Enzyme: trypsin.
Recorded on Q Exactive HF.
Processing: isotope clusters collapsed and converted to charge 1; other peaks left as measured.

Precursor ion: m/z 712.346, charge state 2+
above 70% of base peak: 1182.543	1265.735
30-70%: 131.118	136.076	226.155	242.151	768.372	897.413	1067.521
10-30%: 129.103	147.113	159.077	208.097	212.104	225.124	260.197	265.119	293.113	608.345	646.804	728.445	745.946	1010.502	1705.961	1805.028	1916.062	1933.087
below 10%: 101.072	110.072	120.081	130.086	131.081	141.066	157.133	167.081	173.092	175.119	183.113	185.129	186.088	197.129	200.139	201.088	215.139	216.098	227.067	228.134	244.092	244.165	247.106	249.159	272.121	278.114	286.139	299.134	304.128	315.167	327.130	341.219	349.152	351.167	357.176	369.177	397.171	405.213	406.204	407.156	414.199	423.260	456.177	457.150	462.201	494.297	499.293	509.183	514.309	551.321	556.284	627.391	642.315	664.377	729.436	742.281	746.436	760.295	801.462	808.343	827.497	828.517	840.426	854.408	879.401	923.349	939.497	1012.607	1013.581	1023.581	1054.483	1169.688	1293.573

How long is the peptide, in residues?
It has 13 residues.

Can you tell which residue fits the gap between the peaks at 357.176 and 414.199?
Subtraction gives 57.023, which matches the residue mass of glycine (G) (57.021).

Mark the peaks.
101.072: imm Q
129.103: y1-H2O
130.086: y1-NH3
136.076: imm Y
147.113: y1
186.088: int GGA
225.124: b2-NH3
242.151: b2
260.197: y2
286.139: int N(deam)GL
349.152: int GGAY
357.176: b3
397.171: b4-NH3
405.213: int GAYL
414.199: b4
423.260: y3
494.297: y4
551.321: y5
608.345: y6
646.804: y12-H2O²⁺
768.372: y7
879.401: y8-H2O
897.413: y8
1010.502: y9
1067.521: y10
1182.543: y11
1293.573: y12-NH3

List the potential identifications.
LQN(deam)GLEC(cam)GGAYLK
ID confidence: 99%
Next best: none

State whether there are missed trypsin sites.
The peptide contains none.